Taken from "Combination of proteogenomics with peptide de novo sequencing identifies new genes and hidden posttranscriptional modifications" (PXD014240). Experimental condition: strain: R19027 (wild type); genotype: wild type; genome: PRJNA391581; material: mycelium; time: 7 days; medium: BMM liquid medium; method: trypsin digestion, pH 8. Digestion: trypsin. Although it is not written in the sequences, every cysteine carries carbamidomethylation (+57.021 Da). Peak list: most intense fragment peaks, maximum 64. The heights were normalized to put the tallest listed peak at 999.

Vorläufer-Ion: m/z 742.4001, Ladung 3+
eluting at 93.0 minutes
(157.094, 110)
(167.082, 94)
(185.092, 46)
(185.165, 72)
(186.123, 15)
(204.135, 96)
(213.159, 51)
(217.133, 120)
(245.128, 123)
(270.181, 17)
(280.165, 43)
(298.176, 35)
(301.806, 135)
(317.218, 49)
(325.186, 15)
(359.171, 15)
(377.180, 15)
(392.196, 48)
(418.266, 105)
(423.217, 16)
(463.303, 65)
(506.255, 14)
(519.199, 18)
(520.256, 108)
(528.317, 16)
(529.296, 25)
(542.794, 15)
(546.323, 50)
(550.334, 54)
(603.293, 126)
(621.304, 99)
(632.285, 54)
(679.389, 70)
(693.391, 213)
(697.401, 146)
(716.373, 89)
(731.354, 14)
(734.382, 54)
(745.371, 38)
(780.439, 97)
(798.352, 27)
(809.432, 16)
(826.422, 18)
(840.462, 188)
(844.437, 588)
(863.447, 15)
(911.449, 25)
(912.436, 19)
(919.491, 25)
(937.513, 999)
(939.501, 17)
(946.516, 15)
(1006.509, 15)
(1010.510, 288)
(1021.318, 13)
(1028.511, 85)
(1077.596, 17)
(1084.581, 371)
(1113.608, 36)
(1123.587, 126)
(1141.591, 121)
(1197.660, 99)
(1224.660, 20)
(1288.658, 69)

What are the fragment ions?
int. PS-H2O = 167.08 | int. PS = 185.09 | a2 = 185.17 | y2-H2O = 186.12 | y2 = 204.14 | b2 = 213.16 | int. FP-CO = 217.13 | int. FP = 245.13 | int. PSI-H2O = 280.17 | int. PSI = 298.18 | y3 = 317.22 | int. FQT-H2O = 359.17 | int. FQT = 377.18 | int. FPF = 392.20 | y4 = 418.27 | b4 = 463.30 | int. HSFM(ox) = 519.20 | int. PFFQ = 520.26 | y5-H2O = 528.32 | y5-NH3 = 529.30 | y9(2+) = 542.79 | y5 = 546.32 | b5 = 550.33 | int. PFFQT = 621.30 | b6-H2O = 679.39 | y6 = 693.39 | b6 = 697.40 | int. PFFQTI = 734.38 | b7-CH4SO = 780.44 | b7-H2O = 826.42 | y7 = 840.46 | b7 = 844.44 | y8 = 937.51 | b9-H2O = 1010.51 | y9 = 1084.58 | b10-H2O = 1123.59 | y10 = 1197.66

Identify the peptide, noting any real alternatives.
VLLHSFM(ox)PSIFPFFQTIGK
P(correct): 99%

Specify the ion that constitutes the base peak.
m/z 937.513 = y8; the last 8 residues (PFFQTIGK), charge 1+.